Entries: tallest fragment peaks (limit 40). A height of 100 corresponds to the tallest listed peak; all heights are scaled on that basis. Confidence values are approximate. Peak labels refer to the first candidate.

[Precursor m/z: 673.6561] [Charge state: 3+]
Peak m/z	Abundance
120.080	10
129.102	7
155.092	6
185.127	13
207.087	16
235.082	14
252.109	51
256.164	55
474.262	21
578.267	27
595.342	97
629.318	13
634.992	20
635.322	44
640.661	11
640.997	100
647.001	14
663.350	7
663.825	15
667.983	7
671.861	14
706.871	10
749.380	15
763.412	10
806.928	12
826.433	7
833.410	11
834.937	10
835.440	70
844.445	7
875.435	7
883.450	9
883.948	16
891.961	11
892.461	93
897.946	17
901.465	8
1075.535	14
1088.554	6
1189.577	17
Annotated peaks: y(1) (185.127), b(2)-NH3 (235.082), b(2) (252.109), y(2) (256.164), y(8) 2+ (474.262), b(6)-H3PO4 (578.267), y(5) (595.342), p-H3PO4 3+ (640.997), y(12)-H2O 2+ (663.350), b(13)-H3PO4 2+ (663.825), p-NH3 3+ (667.983), y(13)-H3PO4 2+ (706.871), y(14)-H3PO4 2+ (763.412), y(15)-H3PO4 2+ (806.928), b(16)-H3PO4 2+ (833.410), y(16)-H3PO4 2+ (835.440), y(17)-H3PO4 2+ (892.461)
Possible peptides:
1. HNGSLS[+79.9663]PGLEAR[+10.0083]DPLEAR[+10.0083] - near certain
Chemical formula: C68[13C]12H132N19[15N]8O31P; Calculated mass: 2017.9486 Da; Error: -1.0 ppm; Protein match: 182 kDa tankyrase-1-binding protein (TNKS1BP1, Q9C0C2); Protein's organism: Homo sapiens; Observed mass: 2017.946 Da

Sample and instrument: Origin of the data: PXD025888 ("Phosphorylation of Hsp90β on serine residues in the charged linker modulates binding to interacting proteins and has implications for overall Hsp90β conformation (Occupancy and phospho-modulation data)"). The specimen is from Homo sapiens. Instrument | Orbitrap Fusion.